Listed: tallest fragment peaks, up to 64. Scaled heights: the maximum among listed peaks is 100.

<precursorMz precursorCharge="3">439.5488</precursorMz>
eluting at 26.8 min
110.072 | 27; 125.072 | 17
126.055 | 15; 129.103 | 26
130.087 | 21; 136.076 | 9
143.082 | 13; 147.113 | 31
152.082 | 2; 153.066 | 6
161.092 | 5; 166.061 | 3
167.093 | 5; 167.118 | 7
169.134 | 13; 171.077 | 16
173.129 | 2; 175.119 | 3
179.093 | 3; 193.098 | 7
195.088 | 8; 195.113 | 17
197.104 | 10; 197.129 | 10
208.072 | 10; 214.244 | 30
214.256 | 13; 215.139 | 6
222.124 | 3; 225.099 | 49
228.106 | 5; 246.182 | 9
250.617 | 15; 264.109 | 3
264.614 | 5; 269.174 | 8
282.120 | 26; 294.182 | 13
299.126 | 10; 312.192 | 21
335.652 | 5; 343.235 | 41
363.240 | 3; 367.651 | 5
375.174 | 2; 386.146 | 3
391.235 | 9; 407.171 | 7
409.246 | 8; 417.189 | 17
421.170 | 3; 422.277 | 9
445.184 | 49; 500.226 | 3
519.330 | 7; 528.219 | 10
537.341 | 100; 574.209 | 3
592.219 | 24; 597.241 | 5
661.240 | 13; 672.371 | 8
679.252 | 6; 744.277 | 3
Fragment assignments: 110.07 [immonium H] | 129.10 [y1-H2O] | 130.09 [y1-NH3] | 136.08 [immonium Y] | 147.11 [y1] | 167.09 [internal-HG-CO] | 167.12 [internal-PP-CO] | 169.13 [internal-PV-CO] | 195.09 [internal-HG] | 195.11 [internal-PP] | 197.10 [a2] | 197.13 [internal-PV] | 225.10 [b2] | 246.18 [y2] | 264.11 [b3-H2O] | 269.17 [y5++] | 282.12 [b3] | 294.18 [internal-PPV] | 343.24 [y3] | 391.24 [internal-PPPV] | 417.19 [a4] | 422.28 [y4-H2O] | 445.18 [b4] | 528.22 [b5-CH4SO] | 537.34 [y5] | 574.21 [b5-H2O] | 592.22 [b5] | 661.24 [b6-H2O] | 679.25 [b6]
Ranked matches:
1. SHGYM[Oxidation]STPPPVK	99%
Modified residues: oxidation on M5
Source protein: Protein FAM210A (FAM210A, Q96ND0)
Order not shown by the fragments: S1-H2

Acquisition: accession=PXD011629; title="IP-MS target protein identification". Sample details: material: SDS-PAGE gel band of immunoprecipitate; treatment: immunoprecipitation with monoclonal antibody; extract: antibody pull-down, in-gel digest. Protease: trypsin. Fragmentation: HCD.